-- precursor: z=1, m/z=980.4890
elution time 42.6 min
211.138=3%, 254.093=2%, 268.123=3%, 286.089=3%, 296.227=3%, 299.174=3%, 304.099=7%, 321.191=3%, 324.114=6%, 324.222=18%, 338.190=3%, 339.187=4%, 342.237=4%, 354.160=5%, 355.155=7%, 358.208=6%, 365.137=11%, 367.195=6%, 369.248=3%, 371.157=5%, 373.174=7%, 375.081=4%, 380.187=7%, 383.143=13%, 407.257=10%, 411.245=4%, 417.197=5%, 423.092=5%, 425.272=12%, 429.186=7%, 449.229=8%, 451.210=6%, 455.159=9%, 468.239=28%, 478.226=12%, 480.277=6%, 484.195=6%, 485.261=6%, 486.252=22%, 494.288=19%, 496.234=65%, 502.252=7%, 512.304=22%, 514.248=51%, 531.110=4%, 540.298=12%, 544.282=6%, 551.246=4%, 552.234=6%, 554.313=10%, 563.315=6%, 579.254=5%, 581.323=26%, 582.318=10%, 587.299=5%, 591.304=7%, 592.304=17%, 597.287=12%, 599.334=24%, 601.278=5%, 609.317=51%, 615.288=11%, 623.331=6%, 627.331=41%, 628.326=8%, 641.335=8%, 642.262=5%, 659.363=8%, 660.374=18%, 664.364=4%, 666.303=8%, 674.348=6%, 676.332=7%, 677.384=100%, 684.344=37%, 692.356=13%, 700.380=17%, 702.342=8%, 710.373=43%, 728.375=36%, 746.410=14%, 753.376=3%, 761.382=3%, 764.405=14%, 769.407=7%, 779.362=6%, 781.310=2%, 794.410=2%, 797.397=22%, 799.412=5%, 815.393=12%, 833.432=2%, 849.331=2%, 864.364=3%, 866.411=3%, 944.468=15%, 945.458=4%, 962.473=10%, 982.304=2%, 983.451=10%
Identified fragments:
m/z 354.160: y3 +TSF
m/z 677.384: y6 +PIL
m/z 764.405: y7 +S
m/z 304.099: b3 +ESS
m/z 514.248: b5 +PI
m/z 627.331: b6 +L
m/z 728.375: b7 +T
m/z 815.393: b8 +S
m/z 449.229: y4-H2O
m/z 659.363: y6-H2O
m/z 746.410: y7-H2O
m/z 833.432: y8-H2O
m/z 383.143: b4-H2O
m/z 496.234: b5-H2O
m/z 609.317: b6-H2O
m/z 710.373: b7-H2O
m/z 797.397: b8-H2O
m/z 486.252: a5
m/z 599.334: a6
m/z 700.380: a7
m/z 962.473: parent-H2O
m/z 211.138: PI internal
m/z 324.222: PIL internal
m/z 425.272: PILT internal
m/z 512.304: PILTS internal
m/z 628.326: b6+i
Likeliest peptide: ESSPILTSF
Probability: 0.99
Other candidates: none in contention
Error: -4.6 ppm
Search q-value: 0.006
From protein: Phosphatidylinositol 3-kinase catalytic subunit type 3 (PIK3C3, Q8NEB9)
Residues: 242-250
Species: Homo sapiens
Measured neutral mass: 979.482 Da

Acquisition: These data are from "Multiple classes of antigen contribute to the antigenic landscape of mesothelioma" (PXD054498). Source species: Homo sapiens. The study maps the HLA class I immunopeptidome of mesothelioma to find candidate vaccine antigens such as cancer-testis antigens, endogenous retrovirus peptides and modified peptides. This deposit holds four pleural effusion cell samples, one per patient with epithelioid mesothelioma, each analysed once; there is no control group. Protease treatment was omitted before the peptides were measured. Spectra from Bruker Daltonics timsTOF series.